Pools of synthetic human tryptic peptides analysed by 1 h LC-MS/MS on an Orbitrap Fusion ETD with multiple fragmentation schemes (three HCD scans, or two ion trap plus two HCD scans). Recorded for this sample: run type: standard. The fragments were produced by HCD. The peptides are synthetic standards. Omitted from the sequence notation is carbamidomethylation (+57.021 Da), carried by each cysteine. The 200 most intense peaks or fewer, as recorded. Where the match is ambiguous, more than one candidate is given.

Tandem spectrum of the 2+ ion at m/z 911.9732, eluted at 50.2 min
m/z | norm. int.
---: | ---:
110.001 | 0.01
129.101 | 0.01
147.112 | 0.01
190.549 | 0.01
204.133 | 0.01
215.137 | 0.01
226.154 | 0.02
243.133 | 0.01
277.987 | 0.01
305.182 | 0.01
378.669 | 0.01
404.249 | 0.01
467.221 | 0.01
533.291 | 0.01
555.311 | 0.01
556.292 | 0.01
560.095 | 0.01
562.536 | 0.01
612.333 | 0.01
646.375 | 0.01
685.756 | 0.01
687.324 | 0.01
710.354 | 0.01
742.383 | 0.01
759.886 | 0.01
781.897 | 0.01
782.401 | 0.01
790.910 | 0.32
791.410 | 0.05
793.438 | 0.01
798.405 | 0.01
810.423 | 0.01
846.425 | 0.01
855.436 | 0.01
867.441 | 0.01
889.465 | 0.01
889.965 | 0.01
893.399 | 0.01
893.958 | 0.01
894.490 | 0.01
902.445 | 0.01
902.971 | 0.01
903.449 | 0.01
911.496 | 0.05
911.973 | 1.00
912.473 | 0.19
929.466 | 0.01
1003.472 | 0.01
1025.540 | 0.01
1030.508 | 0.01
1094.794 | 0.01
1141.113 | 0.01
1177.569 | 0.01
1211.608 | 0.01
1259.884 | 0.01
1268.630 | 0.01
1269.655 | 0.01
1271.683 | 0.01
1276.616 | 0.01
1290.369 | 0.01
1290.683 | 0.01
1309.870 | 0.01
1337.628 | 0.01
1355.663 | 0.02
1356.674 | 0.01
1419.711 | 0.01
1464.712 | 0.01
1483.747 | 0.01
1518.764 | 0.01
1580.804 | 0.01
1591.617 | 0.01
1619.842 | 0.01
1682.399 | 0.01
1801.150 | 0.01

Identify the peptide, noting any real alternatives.
- LEPKSGWMTFLEVTGK | 99%

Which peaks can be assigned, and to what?
129.101 y1-18, 147.112 y1, 204.133 y2, 215.137 a2, 226.154 internal-PK, 243.133 b2, 305.182 y3, 404.249 y4, 533.291 y5, 555.311 b5, 612.333 b6, 646.375 y6, 687.324 internal-PKSGWM, 710.354 b12^2, 742.383 y13^2, 759.886 b13^2, 781.897 y14-18^2, 782.401 y14-18^2 isotope, 790.910 y14^2, 791.410 y14^2 isotope, 793.438 y7, 798.405 b7, 846.425 y15-18^2, 855.436 y15^2, 894.490 y8, 902.971 precursor-18^2, 903.449 precursor-17^2, 911.973 precursor^2, 912.473 precursor^2 isotope, 1025.540 y9, 1030.508 b9, 1177.569 b10, 1211.608 y10, 1268.630 y11, 1355.663 y12, 1356.674 y12 isotope, 1483.747 y13, 1518.764 b13, 1580.804 y14